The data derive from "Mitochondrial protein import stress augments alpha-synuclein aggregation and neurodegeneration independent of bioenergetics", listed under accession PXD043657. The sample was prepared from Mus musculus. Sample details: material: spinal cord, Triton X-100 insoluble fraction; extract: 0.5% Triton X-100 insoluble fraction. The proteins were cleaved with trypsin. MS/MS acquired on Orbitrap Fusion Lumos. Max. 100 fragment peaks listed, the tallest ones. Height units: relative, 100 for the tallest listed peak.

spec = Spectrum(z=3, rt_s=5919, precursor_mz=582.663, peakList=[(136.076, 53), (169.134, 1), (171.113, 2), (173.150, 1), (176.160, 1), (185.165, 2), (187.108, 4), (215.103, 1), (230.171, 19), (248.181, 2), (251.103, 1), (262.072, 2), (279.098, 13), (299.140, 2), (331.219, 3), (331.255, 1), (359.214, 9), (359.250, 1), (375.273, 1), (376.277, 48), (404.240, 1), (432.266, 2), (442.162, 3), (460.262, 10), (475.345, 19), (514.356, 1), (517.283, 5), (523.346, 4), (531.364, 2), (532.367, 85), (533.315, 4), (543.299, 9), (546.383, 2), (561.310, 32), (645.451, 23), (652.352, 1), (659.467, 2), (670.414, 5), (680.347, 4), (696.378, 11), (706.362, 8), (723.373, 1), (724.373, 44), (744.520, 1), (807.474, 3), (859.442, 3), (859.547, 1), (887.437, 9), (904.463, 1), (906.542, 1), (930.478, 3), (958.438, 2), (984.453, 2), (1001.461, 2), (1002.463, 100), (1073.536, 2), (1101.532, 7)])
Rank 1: (tmt)-ETTYYDVLGVK(tmt)
Posterior probability: 99%
Calculated monoisotopic mass: 1744.9653 Da
Backbone bonds with an ion: 10 of 10
Neutral mass: 1744.967 Da
Order taken from the database: none
Marked peaks:
Imm-Y	136.076
int. LG	171.113
int. DV-28	187.108
int. DV	215.103
tag ion	230.171
int. YD-28	251.103
int. YD	279.098
a1	331.219
b1	359.214
y1-17	359.250
y1	376.277
a2	432.266
int. YYD	442.162
b2	460.262
y2	475.345
y3-18	514.356
y3	532.367
a3	533.315
b3-18	543.299
b3	561.310
y4	645.451
a4	696.378
b4-18	706.362
b4	724.373
y5	744.520
a5	859.442
y6	859.547
b5	887.437
b6-18	984.453
b6	1002.463
a7	1073.536
b7	1101.532